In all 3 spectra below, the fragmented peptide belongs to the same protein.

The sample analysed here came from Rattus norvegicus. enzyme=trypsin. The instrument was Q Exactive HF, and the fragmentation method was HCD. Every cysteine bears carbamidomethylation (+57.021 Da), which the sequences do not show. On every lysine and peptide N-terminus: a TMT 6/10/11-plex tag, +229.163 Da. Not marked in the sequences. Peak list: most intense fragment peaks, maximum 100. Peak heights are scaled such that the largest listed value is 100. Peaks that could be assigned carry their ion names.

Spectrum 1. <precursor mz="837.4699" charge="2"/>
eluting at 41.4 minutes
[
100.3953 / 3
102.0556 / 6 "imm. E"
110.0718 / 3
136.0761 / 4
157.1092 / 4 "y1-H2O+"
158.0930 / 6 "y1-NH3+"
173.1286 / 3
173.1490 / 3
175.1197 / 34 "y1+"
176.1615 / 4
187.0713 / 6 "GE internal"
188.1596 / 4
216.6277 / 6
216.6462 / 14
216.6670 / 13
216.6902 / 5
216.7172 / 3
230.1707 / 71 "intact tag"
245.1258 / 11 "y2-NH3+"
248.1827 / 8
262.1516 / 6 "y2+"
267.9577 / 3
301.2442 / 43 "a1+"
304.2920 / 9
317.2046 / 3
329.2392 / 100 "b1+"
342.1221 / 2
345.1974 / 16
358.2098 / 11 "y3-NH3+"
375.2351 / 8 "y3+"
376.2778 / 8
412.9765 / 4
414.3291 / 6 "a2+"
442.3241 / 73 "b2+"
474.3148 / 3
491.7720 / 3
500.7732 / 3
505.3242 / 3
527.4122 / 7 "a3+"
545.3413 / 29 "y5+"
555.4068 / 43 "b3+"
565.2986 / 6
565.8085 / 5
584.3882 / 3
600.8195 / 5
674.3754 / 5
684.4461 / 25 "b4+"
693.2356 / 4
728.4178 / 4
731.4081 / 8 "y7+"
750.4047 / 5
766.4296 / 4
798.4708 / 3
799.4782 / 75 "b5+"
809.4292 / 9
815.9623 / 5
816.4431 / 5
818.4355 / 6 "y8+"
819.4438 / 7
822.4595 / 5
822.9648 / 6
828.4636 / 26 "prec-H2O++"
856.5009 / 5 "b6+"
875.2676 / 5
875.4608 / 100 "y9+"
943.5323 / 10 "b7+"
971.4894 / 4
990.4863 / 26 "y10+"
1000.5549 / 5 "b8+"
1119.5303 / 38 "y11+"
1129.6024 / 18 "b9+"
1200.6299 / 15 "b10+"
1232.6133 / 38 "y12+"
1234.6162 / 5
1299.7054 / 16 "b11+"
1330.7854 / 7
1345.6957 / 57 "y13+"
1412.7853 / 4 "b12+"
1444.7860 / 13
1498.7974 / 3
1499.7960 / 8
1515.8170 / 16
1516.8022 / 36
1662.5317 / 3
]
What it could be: {"VLIEDGSGEAVLSR": "99%"}

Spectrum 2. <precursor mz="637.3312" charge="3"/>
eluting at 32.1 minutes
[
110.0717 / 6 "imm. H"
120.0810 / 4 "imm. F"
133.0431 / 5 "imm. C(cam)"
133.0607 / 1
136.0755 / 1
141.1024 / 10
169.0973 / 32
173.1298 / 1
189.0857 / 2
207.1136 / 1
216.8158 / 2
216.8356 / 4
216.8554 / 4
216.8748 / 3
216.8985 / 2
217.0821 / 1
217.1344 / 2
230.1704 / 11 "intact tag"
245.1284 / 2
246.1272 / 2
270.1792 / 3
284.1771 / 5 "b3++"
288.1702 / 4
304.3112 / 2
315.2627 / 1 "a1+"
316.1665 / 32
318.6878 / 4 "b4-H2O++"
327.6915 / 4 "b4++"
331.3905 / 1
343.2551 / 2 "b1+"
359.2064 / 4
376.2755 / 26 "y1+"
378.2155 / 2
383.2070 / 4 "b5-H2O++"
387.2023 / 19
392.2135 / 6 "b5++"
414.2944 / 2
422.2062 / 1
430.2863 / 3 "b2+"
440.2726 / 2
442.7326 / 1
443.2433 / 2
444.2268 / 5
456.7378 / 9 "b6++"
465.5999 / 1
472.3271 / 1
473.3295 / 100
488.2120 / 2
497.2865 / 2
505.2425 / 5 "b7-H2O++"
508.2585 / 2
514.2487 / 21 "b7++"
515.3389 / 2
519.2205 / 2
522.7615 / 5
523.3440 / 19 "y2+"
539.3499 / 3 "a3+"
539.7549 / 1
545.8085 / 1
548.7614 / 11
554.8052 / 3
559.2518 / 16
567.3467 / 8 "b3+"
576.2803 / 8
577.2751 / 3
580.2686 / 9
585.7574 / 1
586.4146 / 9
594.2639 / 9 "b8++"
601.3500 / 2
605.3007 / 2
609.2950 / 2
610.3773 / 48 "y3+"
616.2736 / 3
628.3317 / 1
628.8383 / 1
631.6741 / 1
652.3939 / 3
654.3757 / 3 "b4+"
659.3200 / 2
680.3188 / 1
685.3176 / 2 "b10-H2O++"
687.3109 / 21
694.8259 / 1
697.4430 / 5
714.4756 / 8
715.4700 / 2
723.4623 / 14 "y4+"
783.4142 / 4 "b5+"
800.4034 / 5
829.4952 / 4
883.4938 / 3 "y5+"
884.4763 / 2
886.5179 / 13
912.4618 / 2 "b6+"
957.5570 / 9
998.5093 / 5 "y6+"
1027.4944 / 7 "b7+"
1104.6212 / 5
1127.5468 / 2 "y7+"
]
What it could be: {"ISHSEEDCLSFK": "99%"}

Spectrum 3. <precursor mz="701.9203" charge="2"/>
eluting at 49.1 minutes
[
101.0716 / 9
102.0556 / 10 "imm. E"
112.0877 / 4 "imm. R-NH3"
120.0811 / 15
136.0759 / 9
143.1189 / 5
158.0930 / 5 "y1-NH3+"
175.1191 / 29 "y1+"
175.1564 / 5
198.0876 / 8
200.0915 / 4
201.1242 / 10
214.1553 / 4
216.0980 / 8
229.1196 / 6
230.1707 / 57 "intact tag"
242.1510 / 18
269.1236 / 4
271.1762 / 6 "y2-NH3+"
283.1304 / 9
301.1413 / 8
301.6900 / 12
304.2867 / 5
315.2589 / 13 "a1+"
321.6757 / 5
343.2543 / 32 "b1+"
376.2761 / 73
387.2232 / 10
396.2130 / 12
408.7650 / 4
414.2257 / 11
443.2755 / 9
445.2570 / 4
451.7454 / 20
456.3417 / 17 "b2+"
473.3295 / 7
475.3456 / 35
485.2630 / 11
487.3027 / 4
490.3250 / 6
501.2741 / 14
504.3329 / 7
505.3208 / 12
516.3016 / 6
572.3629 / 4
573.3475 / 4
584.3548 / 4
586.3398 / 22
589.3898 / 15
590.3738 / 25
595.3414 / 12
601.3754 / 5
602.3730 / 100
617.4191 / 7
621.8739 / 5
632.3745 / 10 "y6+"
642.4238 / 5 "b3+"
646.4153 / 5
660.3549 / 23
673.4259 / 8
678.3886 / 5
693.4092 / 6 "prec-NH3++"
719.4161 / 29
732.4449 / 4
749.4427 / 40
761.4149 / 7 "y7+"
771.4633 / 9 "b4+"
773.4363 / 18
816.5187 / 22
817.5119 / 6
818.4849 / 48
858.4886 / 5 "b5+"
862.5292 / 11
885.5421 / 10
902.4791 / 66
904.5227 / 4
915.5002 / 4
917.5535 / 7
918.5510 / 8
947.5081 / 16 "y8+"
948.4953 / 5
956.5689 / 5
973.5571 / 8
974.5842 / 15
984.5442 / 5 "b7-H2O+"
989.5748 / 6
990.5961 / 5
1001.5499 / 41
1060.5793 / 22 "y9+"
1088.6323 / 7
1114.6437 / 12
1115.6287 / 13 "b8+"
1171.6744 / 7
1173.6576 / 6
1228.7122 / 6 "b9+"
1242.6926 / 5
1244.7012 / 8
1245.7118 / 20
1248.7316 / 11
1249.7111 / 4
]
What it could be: {"LLWESGSLLR": "99%"}
Probably co-isolated: IFVGGLSANTVVEDVK/3 at m/z 702.75, with y1+ 376.28, y2+ 475.35, b2+ 490.33, b3+ 589.39, y3+ 590.37, b4+ 646.42, y4+ 719.42, b6+ 816.52, y5+ 818.48, y6+ 917.55, b8+ 974.58, b9+ 1088.63

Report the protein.
Complement C3 (C3, P01026).